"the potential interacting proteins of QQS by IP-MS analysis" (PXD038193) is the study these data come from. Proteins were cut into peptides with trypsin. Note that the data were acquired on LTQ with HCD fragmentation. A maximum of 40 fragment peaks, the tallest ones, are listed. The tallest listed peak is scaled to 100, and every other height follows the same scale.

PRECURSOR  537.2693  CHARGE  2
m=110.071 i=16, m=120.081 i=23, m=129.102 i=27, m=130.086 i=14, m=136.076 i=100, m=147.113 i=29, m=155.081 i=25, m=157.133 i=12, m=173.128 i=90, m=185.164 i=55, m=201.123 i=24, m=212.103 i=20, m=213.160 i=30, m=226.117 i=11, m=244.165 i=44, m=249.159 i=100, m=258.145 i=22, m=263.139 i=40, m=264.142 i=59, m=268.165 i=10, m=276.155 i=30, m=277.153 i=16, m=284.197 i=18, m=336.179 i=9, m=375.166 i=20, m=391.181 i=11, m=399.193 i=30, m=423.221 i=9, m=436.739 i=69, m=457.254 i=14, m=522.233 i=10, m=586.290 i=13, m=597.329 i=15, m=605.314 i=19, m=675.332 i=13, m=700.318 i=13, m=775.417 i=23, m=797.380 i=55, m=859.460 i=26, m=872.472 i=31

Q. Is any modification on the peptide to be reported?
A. No, none to report.

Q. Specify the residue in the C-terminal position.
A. Lysine (K).

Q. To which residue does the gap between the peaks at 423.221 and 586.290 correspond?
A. That is a gap of 163.069, so it matches tyrosine (Y) (residue mass 163.063).

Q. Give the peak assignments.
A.
mz,ion
120.081,Imm-F
129.102,y1-H2O+
130.086,y1-NH3+
136.076,Imm-Y
147.113,y1+
249.159,a2+
258.145,y2-H2O+
276.155,y2+
277.153,b2+
375.166,internal PNY
399.193,y6++
423.221,y3+
522.233,internal PNYF
586.290,y4+
700.318,y5+
797.380,y6+

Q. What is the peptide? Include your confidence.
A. YIPNYFEK [almost certain]